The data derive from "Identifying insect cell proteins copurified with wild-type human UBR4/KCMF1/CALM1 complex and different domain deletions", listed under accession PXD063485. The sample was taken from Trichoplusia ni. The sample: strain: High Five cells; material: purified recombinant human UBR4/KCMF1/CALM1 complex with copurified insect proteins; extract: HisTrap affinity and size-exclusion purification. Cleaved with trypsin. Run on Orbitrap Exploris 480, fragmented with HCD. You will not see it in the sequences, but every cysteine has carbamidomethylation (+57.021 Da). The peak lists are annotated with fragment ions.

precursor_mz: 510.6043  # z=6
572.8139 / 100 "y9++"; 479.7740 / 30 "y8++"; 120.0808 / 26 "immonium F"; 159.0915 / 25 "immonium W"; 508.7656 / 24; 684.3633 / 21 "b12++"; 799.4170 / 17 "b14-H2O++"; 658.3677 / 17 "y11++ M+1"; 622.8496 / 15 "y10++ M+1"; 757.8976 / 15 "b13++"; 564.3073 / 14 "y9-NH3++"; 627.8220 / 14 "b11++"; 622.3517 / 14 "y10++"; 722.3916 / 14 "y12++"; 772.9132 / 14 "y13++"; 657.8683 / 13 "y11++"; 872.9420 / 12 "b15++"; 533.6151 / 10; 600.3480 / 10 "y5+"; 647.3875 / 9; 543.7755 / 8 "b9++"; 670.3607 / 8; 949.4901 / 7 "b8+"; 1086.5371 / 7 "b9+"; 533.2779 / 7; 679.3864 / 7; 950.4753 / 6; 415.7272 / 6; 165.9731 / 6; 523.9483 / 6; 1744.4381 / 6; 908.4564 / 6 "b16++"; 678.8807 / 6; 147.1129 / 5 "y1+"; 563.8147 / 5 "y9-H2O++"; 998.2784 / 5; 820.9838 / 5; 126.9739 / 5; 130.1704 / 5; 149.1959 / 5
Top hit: (+43.01)-VIRSPSEHHPALFTEAVWTTRPAREK
Match confidence: 0.40
Other possibilities: none of these (confidence 0.60)
Precursor neutral mass: 3057.582 Da